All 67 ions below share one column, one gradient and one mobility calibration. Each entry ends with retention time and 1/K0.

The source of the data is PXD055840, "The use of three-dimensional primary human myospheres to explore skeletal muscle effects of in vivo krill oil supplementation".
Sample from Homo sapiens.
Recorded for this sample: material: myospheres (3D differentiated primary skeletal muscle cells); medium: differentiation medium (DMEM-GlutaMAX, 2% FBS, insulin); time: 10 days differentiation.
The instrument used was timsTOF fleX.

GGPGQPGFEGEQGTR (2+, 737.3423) RT 12.3 min; 1/K0 = 0.934
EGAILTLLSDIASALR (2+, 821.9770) RT 42.2 min; 1/K0 = 1.082
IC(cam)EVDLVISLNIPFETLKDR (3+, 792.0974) RT 41.9 min; 1/K0 = 1.042
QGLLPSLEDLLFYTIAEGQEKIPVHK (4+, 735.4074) RT 42.1 min; 1/K0 = 0.936
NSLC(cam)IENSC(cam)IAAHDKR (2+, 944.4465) RT 14.6 min; 1/K0 = 1.120
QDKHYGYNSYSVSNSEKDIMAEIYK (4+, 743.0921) RT 28.4 min; 1/K0 = 0.957
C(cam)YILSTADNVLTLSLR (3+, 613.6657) RT 40.7 min; 1/K0 = 0.879
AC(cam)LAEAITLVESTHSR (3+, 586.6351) RT 32.9 min; 1/K0 = 0.883
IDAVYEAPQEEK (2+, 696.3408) RT 16.7 min; 1/K0 = 0.942
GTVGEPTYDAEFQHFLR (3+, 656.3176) RT 31.5 min; 1/K0 = 0.893
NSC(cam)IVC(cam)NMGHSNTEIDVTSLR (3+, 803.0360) RT 25.7 min; 1/K0 = 1.001
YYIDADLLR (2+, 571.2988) RT 31.7 min; 1/K0 = 0.876
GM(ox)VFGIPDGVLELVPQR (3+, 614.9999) RT 41.6 min; 1/K0 = 0.866
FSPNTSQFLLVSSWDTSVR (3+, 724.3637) RT 39.1 min; 1/K0 = 0.941
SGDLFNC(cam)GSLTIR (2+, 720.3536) RT 30.6 min; 1/K0 = 0.979
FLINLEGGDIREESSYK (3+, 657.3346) RT 30.8 min; 1/K0 = 0.867
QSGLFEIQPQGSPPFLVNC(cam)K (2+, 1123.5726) RT 36.5 min; 1/K0 = 1.219
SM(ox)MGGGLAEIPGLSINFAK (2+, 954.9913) RT 38.0 min; 1/K0 = 1.124
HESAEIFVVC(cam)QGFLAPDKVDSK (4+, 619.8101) RT 31.4 min; 1/K0 = 0.874
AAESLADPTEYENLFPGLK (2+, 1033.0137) RT 38.3 min; 1/K0 = 1.166
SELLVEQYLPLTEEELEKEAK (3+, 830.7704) RT 38.2 min; 1/K0 = 1.041
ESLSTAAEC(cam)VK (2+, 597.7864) RT 15.2 min; 1/K0 = 0.874
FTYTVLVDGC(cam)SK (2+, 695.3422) RT 28.2 min; 1/K0 = 0.956
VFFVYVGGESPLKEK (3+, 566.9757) RT 31.2 min; 1/K0 = 0.883
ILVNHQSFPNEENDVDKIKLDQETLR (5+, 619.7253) RT 25.1 min; 1/K0 = 0.881
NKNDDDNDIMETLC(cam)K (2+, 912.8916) RT 22.9 min; 1/K0 = 1.058
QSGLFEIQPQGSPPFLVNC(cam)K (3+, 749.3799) RT 36.5 min; 1/K0 = 0.871
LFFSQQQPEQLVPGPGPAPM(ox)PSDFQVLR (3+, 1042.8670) RT 38.9 min; 1/K0 = 1.062
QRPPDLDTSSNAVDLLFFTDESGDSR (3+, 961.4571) RT 37.3 min; 1/K0 = 0.993
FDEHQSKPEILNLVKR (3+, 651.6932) RT 22.2 min; 1/K0 = 0.904
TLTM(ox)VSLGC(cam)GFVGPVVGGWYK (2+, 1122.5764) RT 39.2 min; 1/K0 = 1.243
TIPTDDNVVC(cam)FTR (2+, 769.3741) RT 26.1 min; 1/K0 = 1.005
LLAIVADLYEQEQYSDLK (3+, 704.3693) RT 41.1 min; 1/K0 = 0.908
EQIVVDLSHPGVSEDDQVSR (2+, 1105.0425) RT 25.0 min; 1/K0 = 1.206
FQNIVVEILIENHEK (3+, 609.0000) RT 38.6 min; 1/K0 = 0.863
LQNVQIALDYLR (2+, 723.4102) RT 35.0 min; 1/K0 = 0.967
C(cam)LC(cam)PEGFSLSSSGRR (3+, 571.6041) RT 22.2 min; 1/K0 = 0.867
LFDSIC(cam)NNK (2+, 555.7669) RT 19.4 min; 1/K0 = 0.858
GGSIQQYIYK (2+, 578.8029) RT 22.4 min; 1/K0 = 0.860
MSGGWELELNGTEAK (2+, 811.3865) RT 29.8 min; 1/K0 = 1.023
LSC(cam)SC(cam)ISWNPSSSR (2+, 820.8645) RT 23.0 min; 1/K0 = 1.007
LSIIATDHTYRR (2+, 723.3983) RT 15.3 min; 1/K0 = 1.004
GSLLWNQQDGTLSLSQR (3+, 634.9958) RT 32.1 min; 1/K0 = 0.896
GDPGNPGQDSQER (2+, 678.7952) RT 5.9 min; 1/K0 = 0.863
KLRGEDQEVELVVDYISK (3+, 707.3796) RT 33.1 min; 1/K0 = 0.869
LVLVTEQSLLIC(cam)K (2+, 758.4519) RT 34.3 min; 1/K0 = 1.040
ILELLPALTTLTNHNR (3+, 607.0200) RT 38.9 min; 1/K0 = 0.895
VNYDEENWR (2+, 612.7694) RT 17.7 min; 1/K0 = 0.880
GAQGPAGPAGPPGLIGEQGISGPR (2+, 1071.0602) RT 27.4 min; 1/K0 = 1.159
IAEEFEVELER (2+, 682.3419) RT 29.2 min; 1/K0 = 0.943
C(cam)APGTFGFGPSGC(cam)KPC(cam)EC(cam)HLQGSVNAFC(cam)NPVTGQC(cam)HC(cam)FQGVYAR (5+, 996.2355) RT 29.8 min; 1/K0 = 1.082
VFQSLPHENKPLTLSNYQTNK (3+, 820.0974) RT 21.6 min; 1/K0 = 0.968
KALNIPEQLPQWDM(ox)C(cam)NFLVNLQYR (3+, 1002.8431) RT 38.6 min; 1/K0 = 1.013
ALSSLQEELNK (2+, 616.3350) RT 22.3 min; 1/K0 = 0.905
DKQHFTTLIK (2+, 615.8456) RT 15.2 min; 1/K0 = 0.895
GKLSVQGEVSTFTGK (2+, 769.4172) RT 22.9 min; 1/K0 = 1.022
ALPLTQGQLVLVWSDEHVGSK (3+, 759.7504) RT 36.1 min; 1/K0 = 0.997
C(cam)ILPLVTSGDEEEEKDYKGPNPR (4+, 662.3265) RT 25.2 min; 1/K0 = 0.935
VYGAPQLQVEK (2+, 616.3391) RT 20.9 min; 1/K0 = 0.886
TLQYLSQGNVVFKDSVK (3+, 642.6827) RT 27.8 min; 1/K0 = 0.893
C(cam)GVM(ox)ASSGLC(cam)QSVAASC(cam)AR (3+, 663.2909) RT 18.4 min; 1/K0 = 0.894
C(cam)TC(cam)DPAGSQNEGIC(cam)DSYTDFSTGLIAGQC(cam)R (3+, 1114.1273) RT 32.9 min; 1/K0 = 1.121
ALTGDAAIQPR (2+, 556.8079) RT 15.4 min; 1/K0 = 0.875
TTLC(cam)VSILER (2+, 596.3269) RT 29.5 min; 1/K0 = 0.892
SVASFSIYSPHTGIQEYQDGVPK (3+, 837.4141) RT 29.1 min; 1/K0 = 0.939
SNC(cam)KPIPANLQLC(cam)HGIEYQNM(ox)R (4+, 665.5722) RT 21.8 min; 1/K0 = 0.902
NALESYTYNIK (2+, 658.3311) RT 24.1 min; 1/K0 = 0.937